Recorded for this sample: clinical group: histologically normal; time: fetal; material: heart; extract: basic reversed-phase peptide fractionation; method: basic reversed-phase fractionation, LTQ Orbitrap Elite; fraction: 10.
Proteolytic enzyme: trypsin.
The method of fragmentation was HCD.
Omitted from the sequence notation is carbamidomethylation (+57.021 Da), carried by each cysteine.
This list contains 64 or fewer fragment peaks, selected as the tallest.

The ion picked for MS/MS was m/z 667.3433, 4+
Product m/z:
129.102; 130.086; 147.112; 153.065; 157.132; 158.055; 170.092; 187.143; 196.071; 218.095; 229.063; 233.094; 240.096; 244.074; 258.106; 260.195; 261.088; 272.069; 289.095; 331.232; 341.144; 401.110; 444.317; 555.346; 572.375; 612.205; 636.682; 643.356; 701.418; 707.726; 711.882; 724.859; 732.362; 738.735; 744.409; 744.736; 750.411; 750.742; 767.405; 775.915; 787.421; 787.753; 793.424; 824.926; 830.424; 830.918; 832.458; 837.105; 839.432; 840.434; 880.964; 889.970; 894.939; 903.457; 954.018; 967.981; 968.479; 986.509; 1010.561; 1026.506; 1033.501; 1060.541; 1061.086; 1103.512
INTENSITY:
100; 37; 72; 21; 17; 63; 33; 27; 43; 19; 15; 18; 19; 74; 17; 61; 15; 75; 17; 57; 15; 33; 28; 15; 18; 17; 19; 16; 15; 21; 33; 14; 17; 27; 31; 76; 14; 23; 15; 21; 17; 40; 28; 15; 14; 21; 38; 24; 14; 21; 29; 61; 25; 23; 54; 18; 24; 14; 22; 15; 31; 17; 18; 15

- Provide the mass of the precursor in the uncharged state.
  Applying (m/z − 1.00728) × 4 yields 2665.344 Da.

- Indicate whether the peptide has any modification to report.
  Yes, specifically carbamylation on the N-terminus.

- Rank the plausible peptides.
  - [Carbamyl]-NMEQTIKDLQHRLDEAEQIALK	0.99

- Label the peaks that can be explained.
  129.102 y1-H2O, 130.086 y1-NH3, 147.112 y1, 158.055 b1, 233.094 ME-CO internal, 240.096 EQ-H2O internal, 258.106 EQ internal, 260.195 y2, 261.088 ME internal, 272.069 b2-NH3, 289.095 b2, 331.232 y3, 401.110 b3-NH3, 444.317 y4, 555.346 y5-NH3, 572.375 y5, 643.356 y11^2, 701.418 y6, 707.726 y18^3, 711.882 y12^2, 750.411 y19^3, 750.742 y19^3+i, 767.405 y13-NH3^2, 775.915 y13^2, 793.424 y20^3, 832.458 y14^2, 837.105 y21^3, 880.964 y15-H2O^2, 889.970 y15^2, 954.018 y16^2, 1010.561 y17^2, 1061.086 y18^2, 1103.512 b18-NH3^2

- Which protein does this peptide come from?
  Myosin-6 (MYH6, P13533), residues 1787 to 1808 (other genes whose proteins hold it: 1).

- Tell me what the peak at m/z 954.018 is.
  m/z 954.018 corresponds to y16^2, i.e. the last 16 residues (KDLQHRLDEAEQIALK), charge 2+.

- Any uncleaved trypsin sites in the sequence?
  The count is 2, after K7 and R12.

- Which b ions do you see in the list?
  b1 and b2.